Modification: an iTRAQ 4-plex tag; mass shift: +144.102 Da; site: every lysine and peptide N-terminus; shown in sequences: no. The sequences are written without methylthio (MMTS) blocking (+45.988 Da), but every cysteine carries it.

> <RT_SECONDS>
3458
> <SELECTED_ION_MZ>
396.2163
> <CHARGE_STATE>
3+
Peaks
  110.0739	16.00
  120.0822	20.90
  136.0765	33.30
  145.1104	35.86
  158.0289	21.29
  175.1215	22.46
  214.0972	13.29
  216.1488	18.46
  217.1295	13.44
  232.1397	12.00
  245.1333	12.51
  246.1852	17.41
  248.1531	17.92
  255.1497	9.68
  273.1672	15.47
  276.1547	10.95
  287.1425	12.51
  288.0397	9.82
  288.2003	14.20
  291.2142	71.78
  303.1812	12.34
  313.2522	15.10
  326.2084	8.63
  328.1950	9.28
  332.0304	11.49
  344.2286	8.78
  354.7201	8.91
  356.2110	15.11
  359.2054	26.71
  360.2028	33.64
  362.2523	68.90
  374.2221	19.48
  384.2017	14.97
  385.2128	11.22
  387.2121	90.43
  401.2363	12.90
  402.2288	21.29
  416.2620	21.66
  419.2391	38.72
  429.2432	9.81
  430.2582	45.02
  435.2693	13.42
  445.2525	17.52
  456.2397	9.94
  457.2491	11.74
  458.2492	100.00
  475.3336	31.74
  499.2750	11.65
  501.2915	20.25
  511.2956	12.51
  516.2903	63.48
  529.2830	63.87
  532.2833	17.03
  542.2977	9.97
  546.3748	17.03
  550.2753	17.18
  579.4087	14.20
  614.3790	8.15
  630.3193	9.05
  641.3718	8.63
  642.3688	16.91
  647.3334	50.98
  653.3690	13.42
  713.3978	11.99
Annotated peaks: 136.0765 (Imm-Y) | 145.1104 (intact tag) | 175.1215 (y1) | 232.1397 (b1) | 303.1812 (b2) | 328.1950 (y3-17) | 356.2110 (b3-18) | 374.2221 (b3) | 416.2620 (y4) | 445.2525 (b4)
Peptide call: SAAAYYALGR
P(correct): 0.90
Other contenders: none close
PTMs: only the fixed ones
Theoretical neutral mass: 1185.6264 Da
Error: +0.6 ppm
Share of listed intensity explained: 14%
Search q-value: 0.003
Order not shown by the fragments: A7-G9
Likely interfering peptide: AGNAALALAK/3 at m/z 396.58, with 273.1672 (b2) | 291.2142 (y1) | 362.2523 (y2) | 387.2121 (b3) | 458.2492 (b4) | 546.3748 (y4) | 642.3688 (b6)

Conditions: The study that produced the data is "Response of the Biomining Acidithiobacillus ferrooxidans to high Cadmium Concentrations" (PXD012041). Organism: Acidithiobacillus ferrooxidans ATCC 53993. Experimental condition: strain: ATCC 53993; material: cells; itraq mix: control (114), adapted to 100 mM CdSO4 (115), 60 min shock in 75 mM CdSO4 (116). The sample was digested using trypsin. Recorded on TripleTOF 5600.